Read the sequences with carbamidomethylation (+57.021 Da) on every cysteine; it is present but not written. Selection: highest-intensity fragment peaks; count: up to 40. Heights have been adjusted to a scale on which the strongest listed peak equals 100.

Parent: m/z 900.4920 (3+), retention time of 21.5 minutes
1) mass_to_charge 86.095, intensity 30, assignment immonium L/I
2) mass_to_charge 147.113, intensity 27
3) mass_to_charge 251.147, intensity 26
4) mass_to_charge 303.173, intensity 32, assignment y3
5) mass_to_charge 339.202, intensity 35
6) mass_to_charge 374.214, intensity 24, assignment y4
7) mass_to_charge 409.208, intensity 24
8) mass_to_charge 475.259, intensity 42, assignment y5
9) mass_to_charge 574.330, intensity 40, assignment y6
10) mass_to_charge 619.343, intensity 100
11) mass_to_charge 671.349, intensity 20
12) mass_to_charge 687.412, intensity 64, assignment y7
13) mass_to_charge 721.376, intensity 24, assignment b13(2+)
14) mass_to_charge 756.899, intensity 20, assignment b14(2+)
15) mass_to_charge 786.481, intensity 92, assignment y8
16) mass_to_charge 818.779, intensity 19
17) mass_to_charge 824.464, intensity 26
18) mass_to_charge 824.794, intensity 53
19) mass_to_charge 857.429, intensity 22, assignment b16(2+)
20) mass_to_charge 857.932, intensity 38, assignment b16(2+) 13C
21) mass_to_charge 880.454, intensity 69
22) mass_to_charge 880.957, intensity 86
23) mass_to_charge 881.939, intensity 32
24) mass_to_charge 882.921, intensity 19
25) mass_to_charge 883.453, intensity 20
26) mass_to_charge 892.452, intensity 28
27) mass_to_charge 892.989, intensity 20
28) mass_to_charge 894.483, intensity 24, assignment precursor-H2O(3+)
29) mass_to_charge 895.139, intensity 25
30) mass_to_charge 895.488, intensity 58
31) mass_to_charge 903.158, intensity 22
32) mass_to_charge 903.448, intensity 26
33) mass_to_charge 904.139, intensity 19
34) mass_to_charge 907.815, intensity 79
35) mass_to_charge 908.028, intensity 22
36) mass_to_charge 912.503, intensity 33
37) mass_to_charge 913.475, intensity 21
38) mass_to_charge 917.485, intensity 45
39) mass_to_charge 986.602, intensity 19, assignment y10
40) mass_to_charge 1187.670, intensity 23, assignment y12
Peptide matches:
1) MPHIVASKDYVVTANSSLVIVTAGAR, probable
Explained intensity: 34%; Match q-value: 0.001; Source protein: L-lactate dehydrogenase (LDHAL6B, A0A9L0SXS2); Residues: 115-140; Taxon: Equus caballus; Neutral mass: 2698.454 Da; Stretches of unproven order: M1-T13, N15-S16, S17-L18, G24-R26

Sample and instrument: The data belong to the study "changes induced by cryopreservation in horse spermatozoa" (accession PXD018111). The sample was prepared from Equus caballus. Recorded for this sample: material: spermatozoa; method: UHPLC-Q-TOF MS/MS, positive mode. The digestion used trypsin. Fragmentation mode: CID.